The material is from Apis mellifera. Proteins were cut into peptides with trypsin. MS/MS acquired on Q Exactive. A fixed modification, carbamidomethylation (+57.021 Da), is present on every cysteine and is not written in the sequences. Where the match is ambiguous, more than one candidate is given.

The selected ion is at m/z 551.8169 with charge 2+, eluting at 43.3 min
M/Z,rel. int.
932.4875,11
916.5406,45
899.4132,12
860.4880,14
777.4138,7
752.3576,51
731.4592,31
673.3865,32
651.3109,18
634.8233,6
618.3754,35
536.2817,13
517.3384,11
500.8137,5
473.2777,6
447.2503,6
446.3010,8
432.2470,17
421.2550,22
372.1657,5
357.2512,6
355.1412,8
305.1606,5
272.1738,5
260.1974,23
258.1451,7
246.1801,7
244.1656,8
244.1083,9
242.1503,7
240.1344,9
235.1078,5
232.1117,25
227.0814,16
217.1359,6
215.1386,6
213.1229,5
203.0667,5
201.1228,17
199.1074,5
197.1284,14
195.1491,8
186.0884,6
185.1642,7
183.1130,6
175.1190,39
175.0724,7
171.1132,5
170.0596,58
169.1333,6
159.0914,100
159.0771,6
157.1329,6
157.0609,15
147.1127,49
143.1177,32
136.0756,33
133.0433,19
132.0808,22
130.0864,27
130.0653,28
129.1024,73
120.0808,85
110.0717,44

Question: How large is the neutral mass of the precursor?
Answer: With 1.00728 as the proton mass, (m/z − 1.00728) × 2 = 1101.619 Da.

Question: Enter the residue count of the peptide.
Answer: 10 residues in total.

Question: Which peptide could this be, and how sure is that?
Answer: WGQLTASVLK (high)

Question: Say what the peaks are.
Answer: {"159.0914": "immonium W", "129.1024": "y1-H2O", "147.1127": "y1", "916.5406": "y9", "618.3754": "y6", "731.4592": "y7", "130.0864": "y1-NH3", "260.1974": "y2", "421.2550": "y8-H2O^2+", "517.3384": "y5", "244.1083": "b2", "240.1344": "int(ASV-H2O)", "446.3010": "y4", "355.1412": "b3-NH3", "258.1451": "int(ASV)", "372.1657": "b3"}

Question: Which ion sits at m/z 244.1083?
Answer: m/z: 244.1083 | Ion: b2 | Description: the first 2 residues (WG), charge 1+

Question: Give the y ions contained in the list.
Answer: y1, y2, y4, y5, y6, y7 and y9.